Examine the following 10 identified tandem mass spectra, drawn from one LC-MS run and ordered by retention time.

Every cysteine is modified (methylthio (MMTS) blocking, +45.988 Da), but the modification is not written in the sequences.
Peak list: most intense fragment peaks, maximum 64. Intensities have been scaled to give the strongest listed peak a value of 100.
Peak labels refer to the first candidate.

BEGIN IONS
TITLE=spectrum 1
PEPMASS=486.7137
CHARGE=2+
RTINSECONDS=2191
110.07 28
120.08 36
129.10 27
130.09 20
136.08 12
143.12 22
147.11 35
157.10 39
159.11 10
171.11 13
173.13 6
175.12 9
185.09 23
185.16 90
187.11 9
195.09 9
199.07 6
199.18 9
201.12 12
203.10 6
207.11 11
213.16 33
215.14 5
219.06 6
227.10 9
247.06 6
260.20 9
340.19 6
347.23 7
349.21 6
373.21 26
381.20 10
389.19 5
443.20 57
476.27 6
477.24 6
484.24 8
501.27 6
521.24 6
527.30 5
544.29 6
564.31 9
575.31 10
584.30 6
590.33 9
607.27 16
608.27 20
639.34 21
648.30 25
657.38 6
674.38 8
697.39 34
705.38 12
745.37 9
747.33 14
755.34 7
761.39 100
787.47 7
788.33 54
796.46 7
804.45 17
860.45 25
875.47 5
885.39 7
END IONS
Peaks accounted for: 147.11 y1+, 347.23 y3+, 476.27 y4+, 639.34 y5+, 788.33 y6+, 885.39 y7+, 443.20 y7++, 185.09 b2+, 129.10 y1-H2O+, 130.09 y1-NH3+, 157.10 a2+, 136.08 imm. Y
Best candidate: SPCYETVK
Probability correct: 99%
Other candidates: none in contention
PTMs: only the fixed ones; Elemental formula: C41H65N9O14S2; Residues the ladder does not order: T6-V7

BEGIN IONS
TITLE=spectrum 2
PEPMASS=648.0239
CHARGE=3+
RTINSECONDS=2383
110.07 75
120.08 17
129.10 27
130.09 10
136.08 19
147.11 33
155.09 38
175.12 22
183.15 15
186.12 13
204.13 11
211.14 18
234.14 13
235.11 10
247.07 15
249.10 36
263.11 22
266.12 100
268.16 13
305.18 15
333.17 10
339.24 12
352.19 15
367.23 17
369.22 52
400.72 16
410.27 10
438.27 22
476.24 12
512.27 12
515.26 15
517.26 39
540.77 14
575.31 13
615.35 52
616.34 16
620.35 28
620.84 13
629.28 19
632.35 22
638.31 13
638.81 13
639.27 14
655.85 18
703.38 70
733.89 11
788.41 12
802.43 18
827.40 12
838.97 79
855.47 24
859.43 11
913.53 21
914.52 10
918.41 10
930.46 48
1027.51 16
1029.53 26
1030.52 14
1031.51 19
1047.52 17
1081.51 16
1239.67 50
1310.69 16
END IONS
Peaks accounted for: 147.11 y1+, 234.14 y2+, 305.18 y3+, 517.26 y5+, 930.46 y9+, 1029.53 y10+, 515.26 y10++, 1239.67 y12+, 620.35 y12++, 1310.69 y13+, 655.85 y13++, 733.89 y15++, 838.97 y17++, 266.12 b2+, 632.35 b6+, 703.38 b7+, 352.19 b7++, 400.72 b8++, 913.53 b9+, 129.10 y1-H2O+, 130.09 y1-NH3+, 249.10 b2-NH3+, 183.15 internal PL-CO, 211.14 internal PL, 268.16 internal PLG, 367.23 internal PLGV, 438.27 internal PLGVA, 110.07 imm. H
Best candidate: HQPLGVAPLVGNNKPDASK
Probability correct: 99%
Other candidates: none in contention
PTMs: none; Elemental formula: C85H140N26O26; Residues the ladder does not order: H1-Q2, P3-L4, G5-V6, G11-K14, P15-D16

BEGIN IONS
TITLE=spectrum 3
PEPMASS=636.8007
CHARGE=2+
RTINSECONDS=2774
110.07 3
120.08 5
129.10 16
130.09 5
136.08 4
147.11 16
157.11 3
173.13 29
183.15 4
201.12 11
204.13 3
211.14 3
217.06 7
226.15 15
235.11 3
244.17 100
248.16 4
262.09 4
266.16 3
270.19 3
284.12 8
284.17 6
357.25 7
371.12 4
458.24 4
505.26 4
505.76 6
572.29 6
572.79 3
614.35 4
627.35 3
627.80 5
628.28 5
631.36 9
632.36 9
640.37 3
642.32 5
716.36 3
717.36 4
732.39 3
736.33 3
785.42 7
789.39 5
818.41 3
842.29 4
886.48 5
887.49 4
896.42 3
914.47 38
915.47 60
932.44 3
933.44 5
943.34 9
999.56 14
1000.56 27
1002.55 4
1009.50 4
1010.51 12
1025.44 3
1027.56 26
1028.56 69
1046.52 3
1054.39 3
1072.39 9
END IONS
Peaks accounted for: 147.11 y1+, 248.16 y2+, 505.26 y4+, 642.32 y5+, 789.39 y6+, 1046.52 y9+, 371.12 b4+, 1025.44 b9+, 129.10 y1-H2O+, 130.09 y1-NH3+, 627.80 precursor-H2O++, 628.28 precursor-NH3++, 110.07 imm. H, 120.08 imm. F
Best candidate: [Gln->pyro-Glu]-QDGSLFHQETK
Probability correct: 90%
Other candidates: none in contention
PTMs: cyclisation to pyroglutamate on the N-terminus; Elemental formula: C55H81N15O20; Residues the ladder does not order: Q1-D2, G3-S4, Q8-E9

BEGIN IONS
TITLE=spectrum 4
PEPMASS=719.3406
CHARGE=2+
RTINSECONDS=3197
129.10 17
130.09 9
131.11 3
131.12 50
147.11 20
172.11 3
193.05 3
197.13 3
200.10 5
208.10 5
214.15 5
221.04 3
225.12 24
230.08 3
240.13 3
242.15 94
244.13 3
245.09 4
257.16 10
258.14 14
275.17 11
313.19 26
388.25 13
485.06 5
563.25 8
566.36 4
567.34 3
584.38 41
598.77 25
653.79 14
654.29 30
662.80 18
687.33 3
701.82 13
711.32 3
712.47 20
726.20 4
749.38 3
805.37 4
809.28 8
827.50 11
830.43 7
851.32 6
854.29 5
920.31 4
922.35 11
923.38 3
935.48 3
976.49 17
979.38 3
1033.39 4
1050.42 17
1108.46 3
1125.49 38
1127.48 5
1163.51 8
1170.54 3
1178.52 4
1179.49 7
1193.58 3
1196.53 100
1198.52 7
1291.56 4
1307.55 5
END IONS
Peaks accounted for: 147.11 y1+, 275.17 y2+, 388.25 y3+, 584.38 y5+, 712.47 y6+, 827.50 y7+, 976.49 y8+, 1125.49 y9+, 563.25 y9++, 1196.53 y10+, 598.77 y10++, 662.80 y11++, 242.15 b2+, 313.19 b3+, 726.20 b6+, 1050.42 b9+, 1163.51 b10+, 1291.56 b11+, 129.10 y1-H2O+, 130.09 y1-NH3+, 257.16 y2-H2O+, 258.14 y2-NH3+, 1108.46 y9-NH3+, 1178.52 y10-H2O+, 1179.49 y10-NH3+, 1307.55 y11-NH3+, 653.79 y11-H2O++, 654.29 y11-NH3++, 225.12 b2-NH3+, 1033.39 b9-NH3+, 214.15 a2+, 172.11 internal QA-CO, 193.05 internal AC-CO, 197.13 internal PV, 200.10 internal QA, 221.04 internal AC, 244.13 internal DK
Best candidate: LQACCDKPVLQK
Probability correct: 99%
Other candidates: none in contention
PTMs: only the fixed ones; Elemental formula: C59H104N16O17S4; Residues the ladder does not order: P8-V9

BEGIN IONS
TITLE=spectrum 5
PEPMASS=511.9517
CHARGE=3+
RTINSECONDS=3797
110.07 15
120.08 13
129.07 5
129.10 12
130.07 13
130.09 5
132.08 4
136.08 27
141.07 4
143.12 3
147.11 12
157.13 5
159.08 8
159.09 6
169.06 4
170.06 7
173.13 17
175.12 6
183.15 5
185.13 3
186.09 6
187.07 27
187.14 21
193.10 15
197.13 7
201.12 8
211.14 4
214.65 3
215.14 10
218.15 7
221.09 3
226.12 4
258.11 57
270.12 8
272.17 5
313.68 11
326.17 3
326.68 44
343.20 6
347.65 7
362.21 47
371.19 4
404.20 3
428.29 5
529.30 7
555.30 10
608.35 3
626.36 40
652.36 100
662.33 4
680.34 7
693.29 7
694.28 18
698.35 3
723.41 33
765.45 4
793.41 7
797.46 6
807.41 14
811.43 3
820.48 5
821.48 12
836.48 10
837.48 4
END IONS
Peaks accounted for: 175.12 y1+, 529.30 y5+, 626.36 y6+, 313.68 y6++, 723.41 y7+, 362.21 y7++, 186.09 b2+, 698.35 b8+, 811.43 b9+, 608.35 y6-H2O+, 169.06 b2-NH3+, 680.34 b8-H2O+, 793.41 b9-H2O+
Best candidate: GQGLTGPSLPPGTPVR
Probability correct: 90%
Other candidates: none in contention
PTMs: none; Elemental formula: C67H112N20O21; Residues the ladder does not order: G1-Q2, G3-S8, G12-V15

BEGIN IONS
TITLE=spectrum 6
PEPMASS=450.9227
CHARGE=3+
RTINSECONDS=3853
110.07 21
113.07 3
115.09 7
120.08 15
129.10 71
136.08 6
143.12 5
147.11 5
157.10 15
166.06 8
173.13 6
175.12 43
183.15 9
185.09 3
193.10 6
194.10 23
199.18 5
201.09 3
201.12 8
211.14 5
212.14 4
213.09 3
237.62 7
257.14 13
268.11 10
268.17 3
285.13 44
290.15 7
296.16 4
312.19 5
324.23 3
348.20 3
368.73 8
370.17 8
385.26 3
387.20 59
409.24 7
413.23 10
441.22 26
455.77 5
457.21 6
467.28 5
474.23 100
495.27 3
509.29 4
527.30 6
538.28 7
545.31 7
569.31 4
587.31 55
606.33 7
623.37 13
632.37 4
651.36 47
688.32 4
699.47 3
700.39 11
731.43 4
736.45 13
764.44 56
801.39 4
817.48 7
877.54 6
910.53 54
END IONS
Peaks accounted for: 175.12 y1+, 290.15 y2+, 387.20 y3+, 194.10 y3++, 474.23 y4+, 237.62 y4++, 587.31 y5+, 700.39 y6+, 910.53 y8+, 455.77 y8++, 157.10 b2+, 441.22 b4+, 538.28 b5+, 651.36 b6+, 764.44 b7+, 370.17 y3-NH3+, 457.21 y4-NH3+, 569.31 y5-H2O+, 129.10 a2+, 413.23 a4+, 623.37 a6+, 736.45 a7+, 173.13 internal IS-CO, 183.15 internal PI-CO, 185.09 internal SP, 201.12 internal IS, 211.14 internal PI, 213.09 internal PD, 257.14 internal FH-CO, 285.13 internal FH, 324.23 internal PII, 348.20 internal HPI, 495.27 internal FHPI, 110.07 imm. H, 120.08 imm. F
Best candidate: GVFHPIIISPDR
Probability correct: 99%
Other candidates: none in contention
PTMs: none; Elemental formula: C63H99N17O16; Residues the ladder does not order: G1-V2, F3-H4

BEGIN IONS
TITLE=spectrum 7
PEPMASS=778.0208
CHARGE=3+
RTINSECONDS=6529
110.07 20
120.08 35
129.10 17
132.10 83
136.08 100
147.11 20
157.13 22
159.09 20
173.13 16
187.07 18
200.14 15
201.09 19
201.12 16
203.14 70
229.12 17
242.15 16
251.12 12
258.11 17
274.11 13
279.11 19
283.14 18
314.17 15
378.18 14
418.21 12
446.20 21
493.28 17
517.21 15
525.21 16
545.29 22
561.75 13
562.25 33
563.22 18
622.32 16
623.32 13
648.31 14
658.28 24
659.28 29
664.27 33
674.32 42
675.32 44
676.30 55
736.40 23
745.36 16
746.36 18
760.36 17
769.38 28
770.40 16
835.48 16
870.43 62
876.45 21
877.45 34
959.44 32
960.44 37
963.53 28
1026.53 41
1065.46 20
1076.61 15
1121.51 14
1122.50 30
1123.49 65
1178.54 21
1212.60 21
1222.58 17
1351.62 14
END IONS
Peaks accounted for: 147.11 y1+, 493.28 y4+, 622.32 y5+, 769.38 y6+, 870.43 y7+, 1026.53 y9+, 1212.60 y11+, 242.15 b2+, 129.10 y1-H2O+, 120.08 imm. F, 159.09 imm. W
Best candidate: QLQSWCQEAGEGVTFEFAQK
Probability correct: 90%
Other candidates: none in contention
PTMs: only the fixed ones; Elemental formula: C102H150N26O33S2; Residues the ladder does not order: Q1-L2, Q3-A9, G10-E11, G12-V13, F17-Q19
Probable co-eluting peptide: VCTQLQVLTEAFR [z=2] - 623.32 y5+, 736.40 y6+, 963.53 y8+, 1076.61 y9+

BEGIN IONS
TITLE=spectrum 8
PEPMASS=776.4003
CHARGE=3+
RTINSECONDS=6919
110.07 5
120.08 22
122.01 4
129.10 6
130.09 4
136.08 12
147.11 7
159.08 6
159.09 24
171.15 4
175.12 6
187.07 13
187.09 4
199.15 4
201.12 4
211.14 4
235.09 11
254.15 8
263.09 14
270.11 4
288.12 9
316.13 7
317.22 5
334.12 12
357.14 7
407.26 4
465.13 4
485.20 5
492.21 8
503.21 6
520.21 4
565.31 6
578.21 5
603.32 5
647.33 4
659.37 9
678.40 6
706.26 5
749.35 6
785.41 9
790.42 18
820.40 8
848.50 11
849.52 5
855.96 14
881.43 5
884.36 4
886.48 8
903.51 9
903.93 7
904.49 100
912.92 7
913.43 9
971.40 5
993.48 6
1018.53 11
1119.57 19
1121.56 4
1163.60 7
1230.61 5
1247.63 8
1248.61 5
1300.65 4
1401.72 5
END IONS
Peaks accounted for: 175.12 y1+, 647.33 y5+, 993.48 y8+, 1163.60 y10+, 1300.65 y11+, 1401.72 y12+, 855.96 y15++, 904.49 y16++, 263.09 b2+, 334.12 b3+, 520.21 b4+, 235.09 a2+, 492.21 a4+, 201.12 internal VT, 211.14 internal PL, 407.26 internal PPLV, 110.07 imm. H, 120.08 imm. F, 159.09 imm. W
Best candidate: LCAWPPLVTHGLAFQAWSQR
Probability correct: 90%
Other candidates: none in contention
PTMs: only the fixed ones; Elemental formula: C108H159N29O25S2; Residues the ladder does not order: L1-C2, P6-V8, G11-L12, A13-Q15, A16-Q19

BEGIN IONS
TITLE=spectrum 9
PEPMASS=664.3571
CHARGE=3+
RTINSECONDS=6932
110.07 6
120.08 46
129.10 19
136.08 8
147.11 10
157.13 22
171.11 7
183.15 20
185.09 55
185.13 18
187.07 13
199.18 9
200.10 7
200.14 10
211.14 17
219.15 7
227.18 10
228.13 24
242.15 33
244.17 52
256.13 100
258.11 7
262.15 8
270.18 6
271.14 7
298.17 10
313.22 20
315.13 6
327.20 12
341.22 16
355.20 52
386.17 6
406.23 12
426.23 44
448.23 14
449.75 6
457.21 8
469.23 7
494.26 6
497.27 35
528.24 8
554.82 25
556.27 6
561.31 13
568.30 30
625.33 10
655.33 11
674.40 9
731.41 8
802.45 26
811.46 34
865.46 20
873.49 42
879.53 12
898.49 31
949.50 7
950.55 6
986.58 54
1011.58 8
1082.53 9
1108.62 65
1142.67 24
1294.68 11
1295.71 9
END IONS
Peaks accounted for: 262.15 y2+, 731.41 y6+, 228.13 b2+, 327.20 b3+, 200.14 a2+, 120.08 imm. F
Best candidate: NLVPLASDMTFAQEVISR
Probability correct: 90%
Other candidates: none in contention
PTMs: none; Elemental formula: C87H143N23O28S; Residues the ladder does not order: N1-L2, P4-A12, Q13-I16, S17-R18

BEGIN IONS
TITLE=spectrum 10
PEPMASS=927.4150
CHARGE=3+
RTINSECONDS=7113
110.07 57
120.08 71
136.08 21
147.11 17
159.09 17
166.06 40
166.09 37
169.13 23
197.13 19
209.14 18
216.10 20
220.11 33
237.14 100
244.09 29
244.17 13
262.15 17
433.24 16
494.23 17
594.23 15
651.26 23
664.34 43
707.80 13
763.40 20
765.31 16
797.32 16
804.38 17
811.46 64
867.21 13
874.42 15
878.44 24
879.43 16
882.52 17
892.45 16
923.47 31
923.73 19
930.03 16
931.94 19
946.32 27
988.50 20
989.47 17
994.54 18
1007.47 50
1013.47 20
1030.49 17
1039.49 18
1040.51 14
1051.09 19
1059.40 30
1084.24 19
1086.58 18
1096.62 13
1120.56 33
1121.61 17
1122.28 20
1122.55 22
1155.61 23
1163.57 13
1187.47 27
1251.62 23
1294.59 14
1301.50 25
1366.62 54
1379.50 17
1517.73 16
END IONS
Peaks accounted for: 147.11 y1+, 494.23 y4+, 664.34 y6+, 763.40 y7+, 892.45 y8+, 1007.47 y9+, 1120.56 y10+, 1366.62 y12+, 797.32 b8+, 946.32 b9+, 1059.40 b10+, 1187.47 b11+, 594.23 b11++, 1301.50 b12+, 651.26 b12++, 707.80 b13++, 765.31 b14++, 874.42 y8-H2O+, 989.47 y9-H2O+, 110.07 imm. H
Best candidate: DGTSHPAMCLQNIDMLDEVGLTDMK
Probability correct: 99%
Other candidates: none in contention
PTMs: only the fixed ones; Elemental formula: C113H186N30O41S5; Residues the ladder does not order: D1-M8, G20-L21, T22-M24

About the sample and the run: The sample comes from Rattus norvegicus. Recorded for this sample: strain: BXH6 recombinant inbred; material: liver; genotype: wild type. Proteins were digested with trypsin. Mass spectrometer: Orbitrap Exploris 480. Fragmentation method: HCD.